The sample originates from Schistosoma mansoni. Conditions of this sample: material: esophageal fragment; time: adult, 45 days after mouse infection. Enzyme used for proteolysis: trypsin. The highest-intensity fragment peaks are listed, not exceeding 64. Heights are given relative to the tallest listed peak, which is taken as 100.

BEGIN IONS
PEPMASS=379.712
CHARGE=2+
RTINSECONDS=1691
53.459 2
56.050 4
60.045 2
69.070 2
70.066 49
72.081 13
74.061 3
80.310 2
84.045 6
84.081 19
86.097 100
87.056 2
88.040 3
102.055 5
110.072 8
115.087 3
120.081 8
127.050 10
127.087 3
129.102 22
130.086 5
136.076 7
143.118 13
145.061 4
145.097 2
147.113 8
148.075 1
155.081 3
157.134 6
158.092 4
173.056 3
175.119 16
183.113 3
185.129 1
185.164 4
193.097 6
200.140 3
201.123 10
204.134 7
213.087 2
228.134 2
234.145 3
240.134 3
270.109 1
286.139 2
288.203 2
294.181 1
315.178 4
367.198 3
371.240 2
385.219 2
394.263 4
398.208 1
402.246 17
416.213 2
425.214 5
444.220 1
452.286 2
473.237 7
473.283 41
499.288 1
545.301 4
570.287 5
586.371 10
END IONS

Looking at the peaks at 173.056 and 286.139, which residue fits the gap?
For a gap of 113.083, the match is leucine or isoleucine (L/I), with residue mass 113.084.

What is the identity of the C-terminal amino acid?
Arginine, i.e. R.

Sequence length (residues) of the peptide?
A total of 7 residues.

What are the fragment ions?
Imm-L/I = 86.097; Imm-N = 87.056; Imm-D = 88.040; a2 = 145.061; y1-NH3 = 158.092; b2 = 173.056; y1 = 175.119; b3 = 286.139; y2 = 288.203; y3-NH3 = 385.219; y3 = 402.246; y4 = 473.283; y5 = 586.371

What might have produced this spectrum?
GDLANIR
Reliability: very strong

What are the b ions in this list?
b2 and b3.

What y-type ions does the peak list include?
y1, y2, y3, y4 and y5.

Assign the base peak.
At m/z 86.097: Imm-L/I, corresponding to the immonium ion of leucine or isoleucine.

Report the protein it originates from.
Dynactin subunit 5 (G4V9T4), residues 50 to 56.